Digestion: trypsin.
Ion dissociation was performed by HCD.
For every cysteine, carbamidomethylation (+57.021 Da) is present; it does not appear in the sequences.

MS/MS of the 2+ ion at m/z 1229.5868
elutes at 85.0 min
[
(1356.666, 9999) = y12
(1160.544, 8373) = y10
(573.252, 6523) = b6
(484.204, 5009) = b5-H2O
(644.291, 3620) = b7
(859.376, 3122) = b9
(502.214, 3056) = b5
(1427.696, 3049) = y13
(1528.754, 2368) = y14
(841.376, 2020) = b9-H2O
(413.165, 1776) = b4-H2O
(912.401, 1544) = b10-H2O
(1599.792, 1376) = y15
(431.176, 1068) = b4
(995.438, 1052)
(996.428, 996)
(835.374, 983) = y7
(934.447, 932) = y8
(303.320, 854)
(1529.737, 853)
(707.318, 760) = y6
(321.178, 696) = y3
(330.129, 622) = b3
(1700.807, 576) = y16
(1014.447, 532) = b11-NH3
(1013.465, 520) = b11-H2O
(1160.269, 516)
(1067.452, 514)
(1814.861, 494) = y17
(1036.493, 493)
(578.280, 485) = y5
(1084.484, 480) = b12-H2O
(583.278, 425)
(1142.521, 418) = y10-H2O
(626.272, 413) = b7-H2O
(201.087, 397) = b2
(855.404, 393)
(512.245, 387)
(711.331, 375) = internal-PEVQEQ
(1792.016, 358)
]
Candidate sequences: {"(+42.01)-SAETAAANTATAPVPEVQEQESSK": "confident, 99%"}
Modifications: acetylation on the N-terminus
Monoisotopic mass: 2457.1507 Da
Mass error: +3.4 ppm
Share of listed intensity explained: 90%
Cleavages seen: 17 of 23
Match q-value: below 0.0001